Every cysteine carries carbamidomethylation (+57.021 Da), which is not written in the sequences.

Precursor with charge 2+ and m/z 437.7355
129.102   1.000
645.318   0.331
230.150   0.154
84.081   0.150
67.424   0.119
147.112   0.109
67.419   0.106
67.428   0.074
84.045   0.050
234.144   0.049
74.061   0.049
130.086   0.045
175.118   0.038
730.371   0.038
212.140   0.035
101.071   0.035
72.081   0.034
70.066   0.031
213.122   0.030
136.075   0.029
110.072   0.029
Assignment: TKGPDAASK
Assignment confidence: more likely than not
Also possible: none
Precursor neutral mass: 873.456 Da
Annotated peaks:
imm. P: 70.066
a1+: 74.061
imm. K-NH3: 84.081
y1-H2O+: 129.102
y1-NH3+: 130.086
y1+: 147.112
b2-H2O+: 212.140
b2-NH3+: 213.122
b2+: 230.150
y2+: 234.144
y7+: 645.318

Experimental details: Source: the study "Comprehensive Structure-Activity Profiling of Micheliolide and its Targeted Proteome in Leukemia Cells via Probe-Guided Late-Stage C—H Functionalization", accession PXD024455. Sample origin: Homo sapiens. Conditions of this sample: strain: M9-ENL1; material: cell lysate; extract: neutravidin pull-down with biotinylated micheliolide probe. Digestion was done with trypsin. Fragmentation: HCD; instrument: Q Exactive Plus.